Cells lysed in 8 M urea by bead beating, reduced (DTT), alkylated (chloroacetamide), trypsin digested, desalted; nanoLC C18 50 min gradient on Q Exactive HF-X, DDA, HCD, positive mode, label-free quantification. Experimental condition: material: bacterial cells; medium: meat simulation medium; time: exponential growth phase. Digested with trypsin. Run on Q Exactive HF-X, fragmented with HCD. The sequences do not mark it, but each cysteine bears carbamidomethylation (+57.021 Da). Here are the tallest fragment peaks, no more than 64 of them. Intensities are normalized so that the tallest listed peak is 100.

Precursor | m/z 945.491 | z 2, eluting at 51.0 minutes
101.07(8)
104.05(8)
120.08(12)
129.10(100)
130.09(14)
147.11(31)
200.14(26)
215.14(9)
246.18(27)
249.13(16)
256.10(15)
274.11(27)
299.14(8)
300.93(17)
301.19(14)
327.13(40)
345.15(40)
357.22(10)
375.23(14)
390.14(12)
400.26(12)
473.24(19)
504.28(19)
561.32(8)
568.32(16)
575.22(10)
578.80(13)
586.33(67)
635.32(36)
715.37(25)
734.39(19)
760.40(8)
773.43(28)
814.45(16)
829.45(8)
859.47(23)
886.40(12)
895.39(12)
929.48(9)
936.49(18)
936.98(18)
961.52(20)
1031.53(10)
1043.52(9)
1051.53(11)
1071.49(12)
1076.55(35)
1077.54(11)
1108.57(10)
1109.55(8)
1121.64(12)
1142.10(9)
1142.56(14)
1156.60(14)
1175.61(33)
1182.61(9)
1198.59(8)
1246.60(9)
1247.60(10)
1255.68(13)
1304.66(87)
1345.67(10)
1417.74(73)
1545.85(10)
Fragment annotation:
147.11 → y1
246.18 → y2
375.23 → y3
504.28 → y4
635.32 → y5
734.39 → y6
961.52 → y8
1076.55 → y9
1175.61 → y10
1304.66 → y11
1417.74 → y12
1545.85 → y13
773.43 → y13²⁺
859.47 → y15²⁺
274.11 → b3
345.15 → b4
473.24 → b5
586.33 → b6
715.37 → b7
814.45 → b8
1043.52 → b10
1156.60 → b11
578.80 → b11²⁺
1255.68 → b12
129.10 → y1-H2O
130.09 → y1-NH3
357.22 → y3-H2O
256.10 → b3-H2O
327.13 → b4-H2O
568.32 → b6-H2O
936.49 → precursor-H2O²⁺
936.98 → precursor-NH3²⁺
200.14 → internal AK
301.19 → internal TAK
390.14 → internal MEE
104.05 → M immonium
Candidate: GDTAKIEVDNIVMEEVK
Match confidence: firm
Also possible: none found
Mods: none | Chemical formula: C80H136N20O30S | Calculated mass: 1888.9452 Da | Bonds covered: 15 of 16 | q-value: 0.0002 | Organism: Carnobacterium maltaromaticum | Precursor neutral mass: 1888.967 Da | Order not shown by the fragments: G1-D2